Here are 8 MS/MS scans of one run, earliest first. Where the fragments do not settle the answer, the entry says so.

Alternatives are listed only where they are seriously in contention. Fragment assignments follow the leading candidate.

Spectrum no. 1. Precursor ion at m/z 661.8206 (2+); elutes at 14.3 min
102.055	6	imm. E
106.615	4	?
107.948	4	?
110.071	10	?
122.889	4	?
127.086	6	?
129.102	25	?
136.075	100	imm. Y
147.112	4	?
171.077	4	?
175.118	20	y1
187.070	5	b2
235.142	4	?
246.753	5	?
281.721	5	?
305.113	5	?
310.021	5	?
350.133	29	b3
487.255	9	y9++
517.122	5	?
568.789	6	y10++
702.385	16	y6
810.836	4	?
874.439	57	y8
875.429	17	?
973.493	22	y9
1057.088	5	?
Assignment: DAYVGDEAQAKR (0.90)
Formula: C55H87N17O21; Order not shown by the fragments: D1-A2, G5-D6, E7-K11

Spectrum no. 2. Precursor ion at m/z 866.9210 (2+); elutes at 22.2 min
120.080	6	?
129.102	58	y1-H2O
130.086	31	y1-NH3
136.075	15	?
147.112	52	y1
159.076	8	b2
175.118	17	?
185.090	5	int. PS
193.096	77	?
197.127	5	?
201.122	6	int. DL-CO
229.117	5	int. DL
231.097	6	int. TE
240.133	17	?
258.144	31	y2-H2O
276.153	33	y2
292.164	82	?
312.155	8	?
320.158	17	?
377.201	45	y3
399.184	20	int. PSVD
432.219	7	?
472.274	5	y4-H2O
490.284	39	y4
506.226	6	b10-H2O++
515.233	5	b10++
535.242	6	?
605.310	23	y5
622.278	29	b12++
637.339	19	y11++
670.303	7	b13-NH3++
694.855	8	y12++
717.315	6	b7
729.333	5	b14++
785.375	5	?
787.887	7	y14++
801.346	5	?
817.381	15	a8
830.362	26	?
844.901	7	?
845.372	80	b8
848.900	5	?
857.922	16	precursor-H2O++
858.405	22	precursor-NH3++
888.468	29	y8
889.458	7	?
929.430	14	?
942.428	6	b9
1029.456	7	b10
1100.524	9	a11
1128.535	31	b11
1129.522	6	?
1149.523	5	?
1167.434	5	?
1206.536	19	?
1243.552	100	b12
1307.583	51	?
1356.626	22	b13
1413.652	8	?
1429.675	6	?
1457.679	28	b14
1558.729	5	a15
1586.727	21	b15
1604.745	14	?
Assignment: TGGEDRTQPSVDLTEK (0.99)
Formula: C70H117N21O30; Order not shown by the fragments: T1-G2, G3-E4, R6-T7

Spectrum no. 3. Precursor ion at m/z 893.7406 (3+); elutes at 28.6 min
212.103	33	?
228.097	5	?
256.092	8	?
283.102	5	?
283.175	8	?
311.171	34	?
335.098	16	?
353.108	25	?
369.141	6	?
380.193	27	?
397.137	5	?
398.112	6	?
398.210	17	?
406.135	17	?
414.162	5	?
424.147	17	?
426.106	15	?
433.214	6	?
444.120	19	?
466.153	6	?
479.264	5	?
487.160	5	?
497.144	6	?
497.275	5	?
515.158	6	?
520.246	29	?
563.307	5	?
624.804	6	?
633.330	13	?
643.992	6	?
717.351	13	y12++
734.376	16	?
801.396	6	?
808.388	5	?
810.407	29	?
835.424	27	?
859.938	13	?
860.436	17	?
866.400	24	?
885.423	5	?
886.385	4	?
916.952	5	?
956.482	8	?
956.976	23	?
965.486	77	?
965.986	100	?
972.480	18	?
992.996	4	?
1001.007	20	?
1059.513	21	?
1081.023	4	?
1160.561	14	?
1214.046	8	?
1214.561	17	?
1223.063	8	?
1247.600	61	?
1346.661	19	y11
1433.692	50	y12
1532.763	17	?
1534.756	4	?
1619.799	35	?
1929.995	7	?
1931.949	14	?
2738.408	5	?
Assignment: [+42.0106]-MM[+15.9949]YLPNDHWSPRYDSAFYTVK (0.35) / [+42.0106]-M[+15.9949]MYLPNDHWSPRYDSAFYTVK (0.25)
The doubt is over which residue is modified.

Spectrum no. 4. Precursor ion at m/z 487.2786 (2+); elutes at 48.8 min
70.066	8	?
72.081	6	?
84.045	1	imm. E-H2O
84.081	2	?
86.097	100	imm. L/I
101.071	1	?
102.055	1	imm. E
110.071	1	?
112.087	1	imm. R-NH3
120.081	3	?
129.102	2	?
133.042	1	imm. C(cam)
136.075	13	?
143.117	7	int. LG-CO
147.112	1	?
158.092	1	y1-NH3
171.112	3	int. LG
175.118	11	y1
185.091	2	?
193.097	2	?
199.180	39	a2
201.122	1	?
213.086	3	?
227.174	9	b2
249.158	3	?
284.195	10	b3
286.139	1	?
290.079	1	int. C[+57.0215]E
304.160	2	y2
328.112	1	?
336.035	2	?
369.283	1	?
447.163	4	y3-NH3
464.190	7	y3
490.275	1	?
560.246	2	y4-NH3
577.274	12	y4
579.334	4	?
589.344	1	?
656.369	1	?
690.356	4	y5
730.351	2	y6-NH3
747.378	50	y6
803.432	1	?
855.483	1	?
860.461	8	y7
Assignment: LLGLLC[+57.0215]ER (0.99)
Formula: C42H76N12O12S; Order not shown by the fragments: none

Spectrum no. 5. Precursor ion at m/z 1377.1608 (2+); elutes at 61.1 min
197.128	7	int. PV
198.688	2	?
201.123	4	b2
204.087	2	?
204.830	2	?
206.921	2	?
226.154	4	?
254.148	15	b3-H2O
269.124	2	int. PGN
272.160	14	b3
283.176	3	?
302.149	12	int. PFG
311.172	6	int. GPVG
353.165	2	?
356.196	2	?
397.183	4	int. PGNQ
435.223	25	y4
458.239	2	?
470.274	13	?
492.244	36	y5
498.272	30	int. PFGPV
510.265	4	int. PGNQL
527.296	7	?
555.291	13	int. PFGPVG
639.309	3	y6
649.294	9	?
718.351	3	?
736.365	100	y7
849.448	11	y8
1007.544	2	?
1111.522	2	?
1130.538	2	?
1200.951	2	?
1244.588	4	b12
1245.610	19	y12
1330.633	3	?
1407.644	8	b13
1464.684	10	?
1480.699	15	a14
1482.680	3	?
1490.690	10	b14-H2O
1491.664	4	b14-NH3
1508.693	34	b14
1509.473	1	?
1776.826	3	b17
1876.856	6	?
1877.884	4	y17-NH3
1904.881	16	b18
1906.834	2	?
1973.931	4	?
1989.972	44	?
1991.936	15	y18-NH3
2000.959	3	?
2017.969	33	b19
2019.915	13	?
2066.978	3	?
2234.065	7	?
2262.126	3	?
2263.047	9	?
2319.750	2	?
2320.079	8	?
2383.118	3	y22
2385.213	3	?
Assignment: TVAVTSEGNNRDYTPGNQLPFGPVGY (0.90)
Formula: C121H181N33O41; Order not shown by the fragments: T1-V2, T5-D12, P15-N17, P23-Y26

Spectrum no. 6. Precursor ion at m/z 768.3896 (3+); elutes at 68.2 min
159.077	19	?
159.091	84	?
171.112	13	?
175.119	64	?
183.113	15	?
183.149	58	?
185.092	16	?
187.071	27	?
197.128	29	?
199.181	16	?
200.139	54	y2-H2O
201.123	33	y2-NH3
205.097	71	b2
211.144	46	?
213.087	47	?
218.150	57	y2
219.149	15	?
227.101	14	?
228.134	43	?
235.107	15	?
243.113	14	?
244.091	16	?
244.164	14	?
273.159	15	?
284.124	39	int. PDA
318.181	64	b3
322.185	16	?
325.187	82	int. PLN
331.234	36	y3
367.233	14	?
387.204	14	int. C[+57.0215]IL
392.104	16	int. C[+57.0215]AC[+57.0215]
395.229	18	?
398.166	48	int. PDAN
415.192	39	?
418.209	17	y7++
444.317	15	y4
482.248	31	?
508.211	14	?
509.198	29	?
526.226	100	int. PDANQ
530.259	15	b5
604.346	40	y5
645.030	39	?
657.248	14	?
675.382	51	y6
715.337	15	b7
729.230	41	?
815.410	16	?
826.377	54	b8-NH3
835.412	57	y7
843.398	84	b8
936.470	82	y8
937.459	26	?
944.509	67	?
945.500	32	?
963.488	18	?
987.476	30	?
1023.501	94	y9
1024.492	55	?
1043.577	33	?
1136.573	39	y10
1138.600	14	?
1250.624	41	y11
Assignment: FGLPDANQPLNLSTC[+57.0215]AC[+57.0215]ILAK (0.99)
Formula: C100H163N27O31S2; Order not shown by the fragments: F1-G2, P4-D5, A6-N7, P9-L10, A20-K21

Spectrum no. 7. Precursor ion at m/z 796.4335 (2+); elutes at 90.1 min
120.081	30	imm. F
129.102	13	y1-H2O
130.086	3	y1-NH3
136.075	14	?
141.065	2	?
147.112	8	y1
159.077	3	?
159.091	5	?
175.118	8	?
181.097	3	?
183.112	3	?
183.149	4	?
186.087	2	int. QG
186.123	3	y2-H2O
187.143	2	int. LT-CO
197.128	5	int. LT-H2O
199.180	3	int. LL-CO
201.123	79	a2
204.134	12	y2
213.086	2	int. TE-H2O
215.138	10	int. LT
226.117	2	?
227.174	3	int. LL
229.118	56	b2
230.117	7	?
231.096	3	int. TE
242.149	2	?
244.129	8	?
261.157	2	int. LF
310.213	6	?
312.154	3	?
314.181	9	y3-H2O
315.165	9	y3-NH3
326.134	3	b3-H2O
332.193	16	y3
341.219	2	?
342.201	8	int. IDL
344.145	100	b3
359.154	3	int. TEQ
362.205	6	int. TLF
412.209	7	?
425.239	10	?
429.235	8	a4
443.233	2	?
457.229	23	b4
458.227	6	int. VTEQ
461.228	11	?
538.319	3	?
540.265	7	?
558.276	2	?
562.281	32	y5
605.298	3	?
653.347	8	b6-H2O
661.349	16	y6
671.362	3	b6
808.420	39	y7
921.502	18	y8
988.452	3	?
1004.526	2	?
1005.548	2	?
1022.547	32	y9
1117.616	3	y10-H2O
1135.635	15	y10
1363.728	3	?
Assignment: DIDLLTLFVTEQGK (0.99)
Formula: C72H118N16O24; Order not shown by the fragments: D1-I2, T10-E11

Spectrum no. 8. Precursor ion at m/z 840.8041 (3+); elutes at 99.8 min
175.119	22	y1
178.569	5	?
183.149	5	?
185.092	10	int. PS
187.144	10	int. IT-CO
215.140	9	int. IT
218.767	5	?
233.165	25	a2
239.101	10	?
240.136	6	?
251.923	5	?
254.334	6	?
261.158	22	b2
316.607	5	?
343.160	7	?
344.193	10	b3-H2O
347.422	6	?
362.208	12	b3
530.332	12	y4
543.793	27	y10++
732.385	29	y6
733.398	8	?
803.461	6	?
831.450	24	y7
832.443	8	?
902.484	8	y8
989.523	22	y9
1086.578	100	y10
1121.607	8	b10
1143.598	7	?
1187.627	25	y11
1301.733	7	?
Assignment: FITLLFTDLGVLTPSAVSDELIR (0.99)
Formula: C117H190N26O35; Order not shown by the fragments: F1-I2, L4-G10, V11-L12, S18-D19, E20-I22

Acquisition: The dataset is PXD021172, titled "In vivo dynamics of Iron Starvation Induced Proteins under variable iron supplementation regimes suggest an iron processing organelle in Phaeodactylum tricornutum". Species: Phaeodactylum tricornutum. Experimental condition: material: cells. The protein sample was treated with trypsin for digestion. The spectra were recorded on Q Exactive Plus.